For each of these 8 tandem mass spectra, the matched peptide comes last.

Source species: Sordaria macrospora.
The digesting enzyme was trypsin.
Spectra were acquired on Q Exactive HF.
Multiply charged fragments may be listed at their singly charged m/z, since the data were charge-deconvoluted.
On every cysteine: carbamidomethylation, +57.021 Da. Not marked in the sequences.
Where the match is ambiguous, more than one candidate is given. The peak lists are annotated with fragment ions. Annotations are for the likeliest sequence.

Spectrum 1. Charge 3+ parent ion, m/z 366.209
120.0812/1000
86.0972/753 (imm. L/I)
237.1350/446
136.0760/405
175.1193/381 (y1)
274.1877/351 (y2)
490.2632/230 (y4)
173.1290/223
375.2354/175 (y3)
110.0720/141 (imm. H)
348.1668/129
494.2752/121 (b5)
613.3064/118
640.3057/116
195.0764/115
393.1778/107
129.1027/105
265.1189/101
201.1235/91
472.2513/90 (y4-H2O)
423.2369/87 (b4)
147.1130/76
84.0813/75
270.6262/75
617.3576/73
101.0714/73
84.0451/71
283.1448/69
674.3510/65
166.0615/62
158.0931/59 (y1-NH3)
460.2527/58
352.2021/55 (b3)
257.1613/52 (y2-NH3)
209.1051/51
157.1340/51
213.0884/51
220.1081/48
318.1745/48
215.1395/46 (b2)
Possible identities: {"TLHAAIDTVR": 0.99}
Modified residues: none

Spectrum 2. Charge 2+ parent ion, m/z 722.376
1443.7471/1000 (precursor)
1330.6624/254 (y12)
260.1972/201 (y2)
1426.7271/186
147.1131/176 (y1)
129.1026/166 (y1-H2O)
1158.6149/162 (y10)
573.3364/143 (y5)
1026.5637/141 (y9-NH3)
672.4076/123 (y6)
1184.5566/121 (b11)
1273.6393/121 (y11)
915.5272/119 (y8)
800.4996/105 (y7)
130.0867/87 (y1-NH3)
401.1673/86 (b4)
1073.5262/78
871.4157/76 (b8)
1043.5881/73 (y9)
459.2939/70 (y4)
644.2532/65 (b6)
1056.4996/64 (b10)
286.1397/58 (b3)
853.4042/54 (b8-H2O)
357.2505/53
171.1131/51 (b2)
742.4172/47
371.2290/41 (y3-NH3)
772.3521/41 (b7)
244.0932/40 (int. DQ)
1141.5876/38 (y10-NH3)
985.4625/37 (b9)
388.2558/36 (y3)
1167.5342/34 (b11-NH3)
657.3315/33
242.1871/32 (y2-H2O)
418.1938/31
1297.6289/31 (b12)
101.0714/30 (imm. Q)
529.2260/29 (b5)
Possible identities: {"LGDDQDKVNAQLK": 0.99}
Modified residues: none

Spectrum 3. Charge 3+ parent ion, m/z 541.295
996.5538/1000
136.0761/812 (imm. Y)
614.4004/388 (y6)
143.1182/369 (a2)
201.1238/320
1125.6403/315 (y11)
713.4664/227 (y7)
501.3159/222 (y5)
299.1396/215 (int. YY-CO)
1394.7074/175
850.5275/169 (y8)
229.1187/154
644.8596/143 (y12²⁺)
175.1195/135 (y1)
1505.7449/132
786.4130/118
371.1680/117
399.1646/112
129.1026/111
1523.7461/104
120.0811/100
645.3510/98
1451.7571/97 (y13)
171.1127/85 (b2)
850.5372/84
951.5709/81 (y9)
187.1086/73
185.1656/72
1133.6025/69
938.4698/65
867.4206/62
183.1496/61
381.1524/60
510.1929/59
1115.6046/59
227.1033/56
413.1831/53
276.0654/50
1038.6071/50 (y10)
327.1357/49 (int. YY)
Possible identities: {"GLYYSSTHVIGVGLR": 0.99}
Modified residues: none

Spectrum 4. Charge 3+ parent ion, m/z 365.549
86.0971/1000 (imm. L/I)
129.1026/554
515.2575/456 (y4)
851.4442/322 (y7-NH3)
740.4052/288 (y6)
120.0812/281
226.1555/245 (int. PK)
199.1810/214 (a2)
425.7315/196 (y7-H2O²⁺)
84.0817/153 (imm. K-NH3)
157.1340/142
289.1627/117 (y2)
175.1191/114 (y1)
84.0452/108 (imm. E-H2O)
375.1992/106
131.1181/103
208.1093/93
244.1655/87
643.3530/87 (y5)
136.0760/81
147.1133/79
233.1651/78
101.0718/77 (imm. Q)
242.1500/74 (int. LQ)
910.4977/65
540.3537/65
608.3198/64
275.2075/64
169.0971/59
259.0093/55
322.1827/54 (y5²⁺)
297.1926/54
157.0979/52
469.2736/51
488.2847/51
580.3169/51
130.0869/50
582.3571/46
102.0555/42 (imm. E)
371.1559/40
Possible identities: {"LLQPKPENR": 0.99}
Modified residues: none

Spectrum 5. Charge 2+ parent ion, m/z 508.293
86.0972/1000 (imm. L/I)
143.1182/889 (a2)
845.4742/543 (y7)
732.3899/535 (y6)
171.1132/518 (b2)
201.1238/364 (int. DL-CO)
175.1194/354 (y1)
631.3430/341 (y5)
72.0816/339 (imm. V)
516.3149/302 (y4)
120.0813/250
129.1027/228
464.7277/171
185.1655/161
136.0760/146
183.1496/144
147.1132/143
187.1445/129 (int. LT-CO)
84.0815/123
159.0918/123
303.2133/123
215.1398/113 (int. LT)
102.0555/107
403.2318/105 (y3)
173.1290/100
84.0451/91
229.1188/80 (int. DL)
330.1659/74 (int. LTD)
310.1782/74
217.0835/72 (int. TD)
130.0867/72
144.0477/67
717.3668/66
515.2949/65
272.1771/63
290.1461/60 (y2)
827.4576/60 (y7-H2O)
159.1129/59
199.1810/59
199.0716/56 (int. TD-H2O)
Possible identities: {"AVLTDLIDR": 0.99}
Modified residues: none

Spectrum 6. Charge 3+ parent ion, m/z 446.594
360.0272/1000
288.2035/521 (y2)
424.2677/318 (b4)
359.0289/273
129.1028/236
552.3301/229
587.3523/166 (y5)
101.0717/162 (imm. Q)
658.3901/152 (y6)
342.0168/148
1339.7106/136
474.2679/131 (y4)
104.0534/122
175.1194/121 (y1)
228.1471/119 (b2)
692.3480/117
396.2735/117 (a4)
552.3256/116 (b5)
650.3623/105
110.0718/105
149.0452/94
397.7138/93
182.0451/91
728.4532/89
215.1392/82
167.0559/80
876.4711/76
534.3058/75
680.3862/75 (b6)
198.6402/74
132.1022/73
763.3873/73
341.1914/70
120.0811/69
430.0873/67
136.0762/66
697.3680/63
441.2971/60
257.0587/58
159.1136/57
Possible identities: {"RAPVQQAIADIR": 0.99}
Modified residues: none

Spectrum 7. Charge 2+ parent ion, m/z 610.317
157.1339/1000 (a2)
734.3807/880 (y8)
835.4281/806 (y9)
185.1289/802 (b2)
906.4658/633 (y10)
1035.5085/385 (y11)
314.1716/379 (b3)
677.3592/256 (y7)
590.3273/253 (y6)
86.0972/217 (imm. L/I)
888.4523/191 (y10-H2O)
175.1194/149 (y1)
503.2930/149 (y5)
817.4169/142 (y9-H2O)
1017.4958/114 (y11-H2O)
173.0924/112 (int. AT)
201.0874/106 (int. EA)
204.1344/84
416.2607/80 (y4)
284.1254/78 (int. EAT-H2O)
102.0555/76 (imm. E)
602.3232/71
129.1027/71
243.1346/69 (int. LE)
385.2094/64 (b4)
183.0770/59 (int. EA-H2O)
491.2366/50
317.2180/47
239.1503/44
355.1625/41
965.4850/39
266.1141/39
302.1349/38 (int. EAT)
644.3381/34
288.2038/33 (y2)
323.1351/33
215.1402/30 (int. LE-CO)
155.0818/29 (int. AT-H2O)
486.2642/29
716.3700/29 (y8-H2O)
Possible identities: {"ALEATGSSSGAIR": 0.99}
Modified residues: none

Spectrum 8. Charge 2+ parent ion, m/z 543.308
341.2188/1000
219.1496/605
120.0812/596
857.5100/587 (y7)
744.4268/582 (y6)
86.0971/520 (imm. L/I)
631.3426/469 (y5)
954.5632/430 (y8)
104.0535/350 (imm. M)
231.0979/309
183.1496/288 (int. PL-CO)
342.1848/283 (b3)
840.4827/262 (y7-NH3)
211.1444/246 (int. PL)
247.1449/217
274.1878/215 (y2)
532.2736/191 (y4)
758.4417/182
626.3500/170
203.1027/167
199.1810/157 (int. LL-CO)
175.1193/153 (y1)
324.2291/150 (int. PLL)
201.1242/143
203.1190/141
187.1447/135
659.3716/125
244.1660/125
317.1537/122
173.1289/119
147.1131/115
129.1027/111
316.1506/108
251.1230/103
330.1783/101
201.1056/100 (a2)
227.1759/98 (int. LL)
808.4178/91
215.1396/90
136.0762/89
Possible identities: {"MPLLVEEVR": 0.90}
Modified residues: none